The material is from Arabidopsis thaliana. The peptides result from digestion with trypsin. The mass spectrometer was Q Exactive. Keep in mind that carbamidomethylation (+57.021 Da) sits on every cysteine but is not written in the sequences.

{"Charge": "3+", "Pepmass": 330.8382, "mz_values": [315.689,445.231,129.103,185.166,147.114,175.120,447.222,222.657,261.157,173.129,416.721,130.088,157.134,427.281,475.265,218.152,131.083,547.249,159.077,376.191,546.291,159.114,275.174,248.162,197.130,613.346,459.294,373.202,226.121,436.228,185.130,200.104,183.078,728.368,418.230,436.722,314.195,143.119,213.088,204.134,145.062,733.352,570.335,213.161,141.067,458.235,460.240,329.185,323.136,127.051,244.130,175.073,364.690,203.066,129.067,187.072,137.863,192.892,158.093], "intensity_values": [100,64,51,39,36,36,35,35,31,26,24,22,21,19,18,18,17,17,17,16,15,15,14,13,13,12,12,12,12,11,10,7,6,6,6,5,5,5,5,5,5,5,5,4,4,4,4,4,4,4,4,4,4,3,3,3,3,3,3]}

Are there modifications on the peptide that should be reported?
None.

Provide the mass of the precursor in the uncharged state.
989.493 Da, where the mass equals 3 times (m/z − 1.00728).

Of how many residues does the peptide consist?
Length: 9 residues.

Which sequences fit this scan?
  TGSDGEIRR: 0.99

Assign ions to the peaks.
315.689: y5++
445.231: y8++
175.120: y1
222.657: y3++
416.721: y7++
427.281: y3-NH3
131.083: a2
159.077: b2
613.346: y5-NH3
373.202: y6++
436.228: y8-H2O++
728.368: y6-NH3
436.722: y8-NH3++
314.195: y2-NH3
145.062: int(GS)
141.067: b2-H2O
127.051: int(GS-H2O)
175.073: int(SD-CO)
364.690: y6-NH3++
203.066: int(SD)
187.072: int(GE)
158.093: y1-NH3

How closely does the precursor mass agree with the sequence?
The expected m/z is 330.8370, making the error +3.8 ppm.

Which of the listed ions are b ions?
b2.